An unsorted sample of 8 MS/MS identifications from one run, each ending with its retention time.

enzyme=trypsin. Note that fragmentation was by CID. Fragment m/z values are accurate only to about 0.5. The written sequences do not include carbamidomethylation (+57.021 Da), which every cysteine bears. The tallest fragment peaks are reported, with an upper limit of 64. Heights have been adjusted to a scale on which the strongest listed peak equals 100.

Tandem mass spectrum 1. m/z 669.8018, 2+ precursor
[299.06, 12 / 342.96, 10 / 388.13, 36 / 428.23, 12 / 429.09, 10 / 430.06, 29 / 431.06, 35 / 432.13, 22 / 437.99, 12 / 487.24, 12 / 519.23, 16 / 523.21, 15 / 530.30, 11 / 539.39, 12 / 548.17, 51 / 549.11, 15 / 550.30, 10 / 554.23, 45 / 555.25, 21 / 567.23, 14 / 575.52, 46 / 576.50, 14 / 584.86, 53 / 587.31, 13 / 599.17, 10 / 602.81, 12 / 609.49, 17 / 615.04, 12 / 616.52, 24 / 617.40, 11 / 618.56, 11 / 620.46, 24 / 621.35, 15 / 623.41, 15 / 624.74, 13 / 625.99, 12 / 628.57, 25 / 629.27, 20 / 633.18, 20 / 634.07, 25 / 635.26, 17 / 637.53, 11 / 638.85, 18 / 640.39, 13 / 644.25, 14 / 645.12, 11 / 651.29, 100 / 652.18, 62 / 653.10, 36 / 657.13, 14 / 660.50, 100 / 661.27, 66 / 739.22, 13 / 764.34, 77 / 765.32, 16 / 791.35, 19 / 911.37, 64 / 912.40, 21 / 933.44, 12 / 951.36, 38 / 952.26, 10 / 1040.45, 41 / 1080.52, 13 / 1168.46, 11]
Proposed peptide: VAQEFSECPSGK 0.99
Fragment ions:
299.06	b3
388.13	y4
428.23	b4
548.17	y5
549.11	y5 13C
584.86	y10^2
620.46	y11^2
644.25	b6-18
660.50	parent-18^2
764.34	y7
765.32	y7 13C
791.35	b7
911.37	y8
912.40	y8 13C
933.44	b8-18
951.36	b8
952.26	b8 13C
1040.45	y9
1168.46	y10
RT (min): 27.6

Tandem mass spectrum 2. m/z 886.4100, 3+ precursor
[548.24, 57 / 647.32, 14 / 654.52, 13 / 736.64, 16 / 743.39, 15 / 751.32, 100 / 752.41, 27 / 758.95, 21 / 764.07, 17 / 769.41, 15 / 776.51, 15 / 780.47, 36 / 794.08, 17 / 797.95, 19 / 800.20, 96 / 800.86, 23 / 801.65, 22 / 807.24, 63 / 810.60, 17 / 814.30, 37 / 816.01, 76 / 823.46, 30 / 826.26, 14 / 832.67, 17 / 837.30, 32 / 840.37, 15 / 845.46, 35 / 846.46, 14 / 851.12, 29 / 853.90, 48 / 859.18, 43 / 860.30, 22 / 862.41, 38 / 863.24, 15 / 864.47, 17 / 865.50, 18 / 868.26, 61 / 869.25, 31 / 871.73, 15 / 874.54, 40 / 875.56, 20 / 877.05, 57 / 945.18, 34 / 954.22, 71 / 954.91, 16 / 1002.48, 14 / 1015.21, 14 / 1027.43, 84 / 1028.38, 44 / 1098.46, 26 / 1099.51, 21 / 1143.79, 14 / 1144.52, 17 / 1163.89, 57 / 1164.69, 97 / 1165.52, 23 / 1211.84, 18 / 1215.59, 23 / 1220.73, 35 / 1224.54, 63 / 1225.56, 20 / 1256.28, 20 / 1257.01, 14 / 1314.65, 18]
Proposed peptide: AYHEQLSVSEITNSAFEPSSMMAK 0.99
Fragment ions:
751.32	y7
752.41	y7 13C
780.47	b14^2
816.01	b15^2
865.50	y16^2
954.22	b17^2
1002.48	b18^2
1015.21	y19^2
1027.43	y9
1028.38	y9 13C
1098.46	y10
1099.51	y10 13C
1143.79	y21^2
1144.52	b10
1220.73	b22^2
1256.28	b23^2
RT (min): 65.1

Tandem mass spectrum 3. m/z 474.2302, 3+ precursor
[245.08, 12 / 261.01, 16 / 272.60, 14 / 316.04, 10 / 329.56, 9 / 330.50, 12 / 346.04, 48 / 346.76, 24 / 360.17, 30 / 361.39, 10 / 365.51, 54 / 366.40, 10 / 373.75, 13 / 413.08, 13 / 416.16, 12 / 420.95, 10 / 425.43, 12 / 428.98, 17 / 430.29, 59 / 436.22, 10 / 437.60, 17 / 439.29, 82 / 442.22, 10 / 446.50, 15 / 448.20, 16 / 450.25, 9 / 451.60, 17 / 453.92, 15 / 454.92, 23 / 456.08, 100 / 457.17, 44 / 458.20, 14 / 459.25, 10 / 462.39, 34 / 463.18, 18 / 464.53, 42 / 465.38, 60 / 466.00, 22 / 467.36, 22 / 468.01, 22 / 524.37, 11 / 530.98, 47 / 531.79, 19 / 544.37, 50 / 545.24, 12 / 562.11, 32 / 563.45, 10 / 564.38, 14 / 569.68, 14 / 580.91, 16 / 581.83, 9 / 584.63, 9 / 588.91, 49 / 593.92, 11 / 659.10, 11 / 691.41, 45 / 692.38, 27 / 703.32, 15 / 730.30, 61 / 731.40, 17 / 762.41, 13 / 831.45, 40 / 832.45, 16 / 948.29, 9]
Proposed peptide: DEEGMPAFALVNK 0.99
Fragment ions:
245.08	b2
261.01	y2
346.04	a3 or y6^2
360.17	y3
365.51	b7^2
430.29	y8^2
439.29	b8^2
524.37	y10^2
544.37	y5
545.24	y5 13C
562.11	b5
580.91	b11^2
588.91	y11^2
691.41	y6
730.30	b7
731.40	b7 13C
762.41	y7
948.29	b9
RT (min): 63.4

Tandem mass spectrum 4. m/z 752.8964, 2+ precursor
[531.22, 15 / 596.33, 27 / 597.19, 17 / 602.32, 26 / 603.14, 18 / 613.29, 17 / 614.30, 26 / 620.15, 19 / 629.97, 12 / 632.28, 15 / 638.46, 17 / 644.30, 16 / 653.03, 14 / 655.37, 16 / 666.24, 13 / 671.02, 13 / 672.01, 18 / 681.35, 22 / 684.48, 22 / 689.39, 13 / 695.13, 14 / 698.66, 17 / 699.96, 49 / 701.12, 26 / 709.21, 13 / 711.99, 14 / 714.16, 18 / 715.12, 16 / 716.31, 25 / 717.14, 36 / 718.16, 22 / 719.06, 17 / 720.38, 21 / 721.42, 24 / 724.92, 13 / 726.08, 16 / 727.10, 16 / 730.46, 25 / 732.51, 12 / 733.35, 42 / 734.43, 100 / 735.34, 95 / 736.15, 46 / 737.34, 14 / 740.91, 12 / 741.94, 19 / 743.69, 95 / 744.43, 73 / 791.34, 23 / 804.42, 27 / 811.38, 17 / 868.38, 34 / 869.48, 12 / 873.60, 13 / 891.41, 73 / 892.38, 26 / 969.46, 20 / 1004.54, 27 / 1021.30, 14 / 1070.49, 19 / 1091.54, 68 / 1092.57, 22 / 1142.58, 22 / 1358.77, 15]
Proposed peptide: VTNVSLSATEQDIK 0.99
Fragment ions:
596.33	b6-18
614.30	b6
632.28	y5
653.03	y12^2
716.31	y6-17
733.35	y6
743.69	parent-18^2
804.42	y7
891.41	y8
892.38	y8 13C
1004.54	y9
1091.54	y10
1092.57	y10 13C
1358.77	b13
RT (min): 43.1

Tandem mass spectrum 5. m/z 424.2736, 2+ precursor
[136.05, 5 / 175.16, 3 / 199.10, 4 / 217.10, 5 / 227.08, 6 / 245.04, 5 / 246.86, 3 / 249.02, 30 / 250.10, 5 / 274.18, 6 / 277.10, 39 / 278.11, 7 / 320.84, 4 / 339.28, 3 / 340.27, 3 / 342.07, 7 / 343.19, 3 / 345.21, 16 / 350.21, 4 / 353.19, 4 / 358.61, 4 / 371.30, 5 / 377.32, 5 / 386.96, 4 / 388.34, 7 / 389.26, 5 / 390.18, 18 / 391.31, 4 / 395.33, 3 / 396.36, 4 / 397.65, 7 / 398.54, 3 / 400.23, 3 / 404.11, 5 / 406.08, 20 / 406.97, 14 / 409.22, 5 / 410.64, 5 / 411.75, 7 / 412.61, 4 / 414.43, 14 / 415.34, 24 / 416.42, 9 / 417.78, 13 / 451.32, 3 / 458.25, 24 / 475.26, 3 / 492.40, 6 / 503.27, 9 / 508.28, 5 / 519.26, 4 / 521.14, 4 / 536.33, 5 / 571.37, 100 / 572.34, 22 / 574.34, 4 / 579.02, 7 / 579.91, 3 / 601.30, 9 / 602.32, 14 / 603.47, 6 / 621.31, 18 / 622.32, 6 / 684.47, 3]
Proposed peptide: YLLLAVR 0.98
Fragment ions:
175.16	y1
249.02	a2
274.18	y2
277.10	b2
345.21	y3
390.18	b3
391.31	b3 13C
415.34	parent-18^2
458.25	y4
503.27	b4
571.37	y5
572.34	y5 13C
574.34	b5
684.47	y6
RT (min): 51.9

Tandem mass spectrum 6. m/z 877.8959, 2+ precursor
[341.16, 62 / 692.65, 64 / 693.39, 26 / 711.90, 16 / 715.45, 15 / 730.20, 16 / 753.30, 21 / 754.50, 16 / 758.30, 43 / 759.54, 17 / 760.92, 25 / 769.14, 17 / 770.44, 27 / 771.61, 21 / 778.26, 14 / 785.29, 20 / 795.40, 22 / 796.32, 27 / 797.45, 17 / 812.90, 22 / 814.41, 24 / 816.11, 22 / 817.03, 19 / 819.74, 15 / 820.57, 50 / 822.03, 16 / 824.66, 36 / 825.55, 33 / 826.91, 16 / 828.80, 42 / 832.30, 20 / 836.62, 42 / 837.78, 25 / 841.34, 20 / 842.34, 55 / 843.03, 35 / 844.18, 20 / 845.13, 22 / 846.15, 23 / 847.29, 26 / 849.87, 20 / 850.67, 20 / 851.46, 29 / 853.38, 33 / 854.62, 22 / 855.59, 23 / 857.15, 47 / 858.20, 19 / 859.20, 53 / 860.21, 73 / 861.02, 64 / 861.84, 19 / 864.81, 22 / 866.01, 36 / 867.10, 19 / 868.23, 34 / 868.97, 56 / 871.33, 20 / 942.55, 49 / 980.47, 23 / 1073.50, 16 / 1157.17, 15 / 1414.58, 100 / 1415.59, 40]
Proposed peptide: SFFDANMALCEQPPK 0.99
Fragment ions:
341.16	y3
758.30	y6
760.92	y13^2
795.40	b7-18
796.32	b7-17
797.45	b7-17 13C
868.97	parent-18^2
871.33	y7
942.55	y8
980.47	b9-17
1073.50	y9
1414.58	b12
1415.59	b12 13C
RT (min): 63.3

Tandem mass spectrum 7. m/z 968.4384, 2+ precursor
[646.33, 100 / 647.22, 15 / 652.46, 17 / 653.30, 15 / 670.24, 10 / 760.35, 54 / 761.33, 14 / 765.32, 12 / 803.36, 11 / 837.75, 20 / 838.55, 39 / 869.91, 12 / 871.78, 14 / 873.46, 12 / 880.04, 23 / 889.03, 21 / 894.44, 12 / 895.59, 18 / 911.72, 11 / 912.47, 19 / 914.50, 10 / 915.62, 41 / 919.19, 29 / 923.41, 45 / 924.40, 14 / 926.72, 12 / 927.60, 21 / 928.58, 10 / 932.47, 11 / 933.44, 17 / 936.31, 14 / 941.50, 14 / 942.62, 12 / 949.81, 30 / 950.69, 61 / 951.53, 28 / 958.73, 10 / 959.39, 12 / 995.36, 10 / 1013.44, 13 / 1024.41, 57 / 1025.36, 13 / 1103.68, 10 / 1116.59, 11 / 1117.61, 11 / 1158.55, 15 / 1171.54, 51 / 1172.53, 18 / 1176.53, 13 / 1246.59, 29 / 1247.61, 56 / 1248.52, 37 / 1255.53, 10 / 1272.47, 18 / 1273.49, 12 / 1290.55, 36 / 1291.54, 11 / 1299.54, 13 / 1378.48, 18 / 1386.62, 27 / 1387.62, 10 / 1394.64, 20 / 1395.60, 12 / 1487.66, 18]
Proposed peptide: YGLDTSQFTYNPSDATR 0.99
Fragment ions:
646.33	y6
647.22	y6 13C
760.35	y7
761.33	y7 13C
765.32	b7
894.44	b8-18
912.47	b8
923.41	y8
924.40	y8 13C
959.39	parent-18^2
995.36	b9-18
1013.44	b9
1024.41	y9
1025.36	y9 13C
1158.55	b10-18
1171.54	y10
1172.53	y10 13C
1176.53	b10
1272.47	b11-18
1290.55	b11
1291.54	b11 13C
1299.54	y11
1386.62	y12
1487.66	y13
RT (min): 59.2

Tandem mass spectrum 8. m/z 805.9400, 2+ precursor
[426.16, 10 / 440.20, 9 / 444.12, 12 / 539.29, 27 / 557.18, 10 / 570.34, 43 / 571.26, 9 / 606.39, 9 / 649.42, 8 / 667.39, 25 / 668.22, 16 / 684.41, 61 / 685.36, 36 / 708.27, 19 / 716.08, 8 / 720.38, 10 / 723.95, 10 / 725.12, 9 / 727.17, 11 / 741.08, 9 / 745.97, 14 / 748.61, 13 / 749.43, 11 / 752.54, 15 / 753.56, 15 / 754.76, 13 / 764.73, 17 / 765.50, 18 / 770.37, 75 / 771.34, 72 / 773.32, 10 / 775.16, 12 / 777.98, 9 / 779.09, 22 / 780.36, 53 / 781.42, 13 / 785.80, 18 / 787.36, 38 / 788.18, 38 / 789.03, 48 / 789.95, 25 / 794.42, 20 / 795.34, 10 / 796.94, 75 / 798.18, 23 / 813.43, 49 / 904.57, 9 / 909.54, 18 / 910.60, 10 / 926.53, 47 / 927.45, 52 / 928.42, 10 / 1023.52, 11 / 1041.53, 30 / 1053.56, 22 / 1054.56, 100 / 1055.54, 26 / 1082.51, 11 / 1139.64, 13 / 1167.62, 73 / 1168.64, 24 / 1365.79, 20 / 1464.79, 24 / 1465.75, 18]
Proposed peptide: GTEGVIQIENPNLVK 0.99
Fragment ions:
426.16	b5-18
444.12	b5
539.29	b6-18
557.18	b6
570.34	y5
571.26	y5 13C
667.39	y6-17 or b7-18
684.41	y6
727.17	y13^2
780.36	b8-18
796.94	parent-18^2
813.43	y7
909.54	b9-18 or y8-17
926.53	y8
927.45	b9
928.42	b9 13C
1023.52	b10-18
1041.53	b10
1054.56	y9
1055.54	y9 13C
1167.62	y10
1168.64	y10 13C
1365.79	b13
1464.79	b14
1465.75	b14 13C
RT (min): 53.3